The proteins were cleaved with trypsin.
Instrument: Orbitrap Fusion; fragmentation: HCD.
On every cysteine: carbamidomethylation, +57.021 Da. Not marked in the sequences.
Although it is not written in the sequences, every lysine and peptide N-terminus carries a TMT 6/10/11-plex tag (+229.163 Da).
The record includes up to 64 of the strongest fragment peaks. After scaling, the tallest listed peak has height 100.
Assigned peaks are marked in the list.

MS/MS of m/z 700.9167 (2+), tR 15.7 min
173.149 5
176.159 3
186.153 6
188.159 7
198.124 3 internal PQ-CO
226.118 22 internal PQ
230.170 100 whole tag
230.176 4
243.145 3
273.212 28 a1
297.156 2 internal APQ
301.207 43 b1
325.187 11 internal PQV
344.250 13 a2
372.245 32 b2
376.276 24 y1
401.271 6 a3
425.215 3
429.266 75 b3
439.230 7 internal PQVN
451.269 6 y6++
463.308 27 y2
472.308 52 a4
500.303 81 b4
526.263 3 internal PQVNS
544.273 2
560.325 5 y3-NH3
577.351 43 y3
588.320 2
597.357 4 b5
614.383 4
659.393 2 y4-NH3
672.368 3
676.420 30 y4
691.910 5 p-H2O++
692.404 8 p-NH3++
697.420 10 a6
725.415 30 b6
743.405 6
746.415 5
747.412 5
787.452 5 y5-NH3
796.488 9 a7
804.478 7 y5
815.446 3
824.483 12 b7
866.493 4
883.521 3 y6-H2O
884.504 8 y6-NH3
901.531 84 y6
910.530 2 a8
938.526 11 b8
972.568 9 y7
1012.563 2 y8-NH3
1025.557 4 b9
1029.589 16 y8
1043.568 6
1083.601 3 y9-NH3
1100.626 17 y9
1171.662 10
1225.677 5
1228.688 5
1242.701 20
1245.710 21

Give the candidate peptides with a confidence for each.
AAGAPQVNSK
Estimated confidence: 0.99